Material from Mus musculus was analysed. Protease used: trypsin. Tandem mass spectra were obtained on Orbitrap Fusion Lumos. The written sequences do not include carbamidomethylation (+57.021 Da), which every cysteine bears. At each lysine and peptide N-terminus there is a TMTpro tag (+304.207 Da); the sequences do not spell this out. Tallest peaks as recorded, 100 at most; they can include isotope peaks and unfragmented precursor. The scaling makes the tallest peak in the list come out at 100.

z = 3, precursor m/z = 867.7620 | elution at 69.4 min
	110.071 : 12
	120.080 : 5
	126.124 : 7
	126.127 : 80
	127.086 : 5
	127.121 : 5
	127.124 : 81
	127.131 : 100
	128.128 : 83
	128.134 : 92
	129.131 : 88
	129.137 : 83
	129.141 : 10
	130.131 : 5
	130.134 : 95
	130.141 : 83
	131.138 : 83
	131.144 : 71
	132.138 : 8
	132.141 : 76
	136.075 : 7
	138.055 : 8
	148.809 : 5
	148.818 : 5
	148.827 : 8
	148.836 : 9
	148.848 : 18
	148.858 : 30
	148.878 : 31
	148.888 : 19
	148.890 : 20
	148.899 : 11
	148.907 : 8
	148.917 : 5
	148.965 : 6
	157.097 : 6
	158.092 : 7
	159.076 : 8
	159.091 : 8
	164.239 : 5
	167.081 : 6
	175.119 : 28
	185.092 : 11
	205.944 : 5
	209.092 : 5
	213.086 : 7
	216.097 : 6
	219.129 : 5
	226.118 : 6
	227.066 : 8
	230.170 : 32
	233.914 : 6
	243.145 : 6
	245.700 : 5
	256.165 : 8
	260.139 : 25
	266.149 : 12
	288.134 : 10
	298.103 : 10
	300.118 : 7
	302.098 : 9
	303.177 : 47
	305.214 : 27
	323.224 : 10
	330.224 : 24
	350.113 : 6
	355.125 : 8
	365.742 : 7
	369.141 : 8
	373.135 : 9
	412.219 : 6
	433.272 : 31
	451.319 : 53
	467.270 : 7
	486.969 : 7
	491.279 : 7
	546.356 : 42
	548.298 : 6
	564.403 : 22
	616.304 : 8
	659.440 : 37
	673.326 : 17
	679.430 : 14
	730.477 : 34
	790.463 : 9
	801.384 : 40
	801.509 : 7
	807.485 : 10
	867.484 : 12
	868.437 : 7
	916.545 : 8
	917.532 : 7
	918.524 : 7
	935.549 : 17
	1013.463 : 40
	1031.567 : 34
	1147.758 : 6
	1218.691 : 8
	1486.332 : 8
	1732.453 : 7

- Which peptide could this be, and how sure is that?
  QILAADDVGDASQPDGAGPTDQR - 99%

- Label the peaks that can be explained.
  126.12: tag reporter | 126.13: tag reporter | 127.12: tag reporter | 127.12: tag reporter | 127.13: tag reporter | 128.13: tag reporter | 128.13: tag reporter | 129.13: tag reporter | 129.14: tag reporter | 129.14: tag reporter | 130.13: tag reporter | 130.13: tag reporter | 130.14: tag reporter | 131.14: tag reporter | 131.14: tag reporter | 132.14: tag reporter | 132.14: tag reporter | 158.09: y_1-NH3 | 175.12: y_1 | 226.12: internal AGP | 256.17: internal LAA | 302.10: internal ADD | 303.18: y_2 | 305.21: cleaved tag | 373.14: internal AADD | 433.27: b_1 | 546.36: b_2 | 616.30: y_5 | 659.44: b_3 | 673.33: y_6 | 730.48: b_4 | 801.38: y_8 | 801.51: b_5 | 916.55: b_6 | 1013.46: y_10 | 1031.57: b_7

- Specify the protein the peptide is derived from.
  Zinc finger and BTB domain-containing protein 7A (Zbtb7a, O88939), residues 130 to 152.

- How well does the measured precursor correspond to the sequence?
  Against the calculated m/z of 867.7619, the error is +0.1 ppm.